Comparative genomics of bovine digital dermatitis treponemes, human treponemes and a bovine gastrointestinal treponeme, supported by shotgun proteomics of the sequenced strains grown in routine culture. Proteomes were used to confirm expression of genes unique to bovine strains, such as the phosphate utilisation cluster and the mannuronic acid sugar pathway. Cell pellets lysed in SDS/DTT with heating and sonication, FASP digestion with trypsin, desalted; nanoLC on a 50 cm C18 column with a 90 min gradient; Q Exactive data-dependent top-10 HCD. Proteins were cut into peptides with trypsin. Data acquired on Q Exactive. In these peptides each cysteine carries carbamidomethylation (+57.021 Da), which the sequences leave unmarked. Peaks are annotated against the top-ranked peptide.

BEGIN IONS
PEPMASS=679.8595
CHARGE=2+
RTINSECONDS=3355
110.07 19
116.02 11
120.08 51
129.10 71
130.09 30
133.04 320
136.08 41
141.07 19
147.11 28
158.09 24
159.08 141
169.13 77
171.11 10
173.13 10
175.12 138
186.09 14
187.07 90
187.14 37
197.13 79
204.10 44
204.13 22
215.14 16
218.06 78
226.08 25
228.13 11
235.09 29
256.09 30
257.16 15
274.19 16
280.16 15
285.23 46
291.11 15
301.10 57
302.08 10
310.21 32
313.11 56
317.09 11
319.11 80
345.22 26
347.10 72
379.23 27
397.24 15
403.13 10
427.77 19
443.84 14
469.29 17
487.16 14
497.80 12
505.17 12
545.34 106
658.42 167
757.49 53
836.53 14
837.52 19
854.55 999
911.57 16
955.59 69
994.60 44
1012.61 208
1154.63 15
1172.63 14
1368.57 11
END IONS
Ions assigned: y8 = 854.55 | imm C(cam) = 133.04 | y10 = 1012.61 | y6 = 658.42 | a2 = 159.08 | y1 = 175.12 | y5 = 545.34 | b2 = 187.07 | a3 = 319.11 | internal-PV = 197.13 | internal-CG = 218.06 | internal-PV-CO = 169.13 | b3 = 347.10 | y9 = 955.59 | y7 = 757.49 | y10-H2O = 994.60 | internal-PVL = 310.21 | y3 = 345.22 | y1-NH3 = 158.09 | y8-NH3 = 837.52 | y8²⁺ = 427.77 | y9-H2O²⁺ = 469.29 | y2 = 274.19 | internal-PVLS = 397.24 | y2-NH3 = 257.16 | y11-H2O = 1154.63 | y8-H2O = 836.53 | b5-H2O = 487.16 | y10-H2O²⁺ = 497.80 | b5 = 505.17 | internal-AV = 171.11
First choice: DACGTPVLSLAVR [firm]
Mass error: +1.5 ppm; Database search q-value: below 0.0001; Neutral mass: 1357.704 Da